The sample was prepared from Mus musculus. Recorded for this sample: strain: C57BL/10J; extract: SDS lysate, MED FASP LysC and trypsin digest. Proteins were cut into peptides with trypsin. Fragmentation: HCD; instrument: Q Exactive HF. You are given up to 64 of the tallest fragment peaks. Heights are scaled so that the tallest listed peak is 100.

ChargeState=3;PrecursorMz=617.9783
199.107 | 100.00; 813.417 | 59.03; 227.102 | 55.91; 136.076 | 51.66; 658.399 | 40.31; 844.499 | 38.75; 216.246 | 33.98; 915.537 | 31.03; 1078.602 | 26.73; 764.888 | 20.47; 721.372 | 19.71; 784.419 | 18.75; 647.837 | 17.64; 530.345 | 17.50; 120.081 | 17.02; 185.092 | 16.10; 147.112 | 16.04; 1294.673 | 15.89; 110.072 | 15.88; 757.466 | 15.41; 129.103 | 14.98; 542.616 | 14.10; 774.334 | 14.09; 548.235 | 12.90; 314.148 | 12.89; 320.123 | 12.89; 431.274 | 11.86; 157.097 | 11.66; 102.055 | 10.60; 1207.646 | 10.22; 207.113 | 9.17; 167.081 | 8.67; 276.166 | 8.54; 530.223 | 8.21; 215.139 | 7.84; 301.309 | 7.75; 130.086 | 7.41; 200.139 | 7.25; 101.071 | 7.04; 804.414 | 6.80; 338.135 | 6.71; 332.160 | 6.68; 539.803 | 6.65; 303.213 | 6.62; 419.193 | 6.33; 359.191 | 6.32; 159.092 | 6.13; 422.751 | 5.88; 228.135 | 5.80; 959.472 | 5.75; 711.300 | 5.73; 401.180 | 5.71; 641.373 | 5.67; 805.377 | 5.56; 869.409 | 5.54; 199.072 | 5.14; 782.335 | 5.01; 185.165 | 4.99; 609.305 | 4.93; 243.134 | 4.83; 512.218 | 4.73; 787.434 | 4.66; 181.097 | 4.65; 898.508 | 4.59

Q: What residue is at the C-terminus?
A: The residue is lysine (K).

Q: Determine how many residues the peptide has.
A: 16 amino acid residues.

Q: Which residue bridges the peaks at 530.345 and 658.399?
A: Gap 128.054: glutamine (Q), residue mass 128.059.

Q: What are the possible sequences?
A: PEPSFSEYASVQVQRK (99%)

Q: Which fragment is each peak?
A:
Q immonium: 101.071
E immonium: 102.055
F immonium: 120.081
y1-H2O: 129.103
y1-NH3: 130.086
Y immonium: 136.076
y1: 147.112
int PS-CO: 157.097
int PS-H2O: 167.081
int PS: 185.092
a2: 199.107
int VQ-CO: 200.139
b2: 227.102
int VQ: 228.135
y2: 303.213
int PSF-H2O: 314.148
int PSF: 332.160
int PSFS: 419.193
y7^2+: 422.751
y3: 431.274
y4: 530.345
y9^2+: 539.803
y14^3+: 542.616
int PSFSE: 548.235
y5-NH3: 641.373
y11^2+: 647.837
y5: 658.399
int PSFSEY: 711.300
y12^2+: 721.372
y6: 757.466
y13^2+: 764.888
b7: 774.334
y14-H2O^2+: 804.414
y14^2+: 813.417
y7: 844.499
y8-NH3: 898.508
y8: 915.537
y9: 1078.602
y10: 1207.646
y11: 1294.673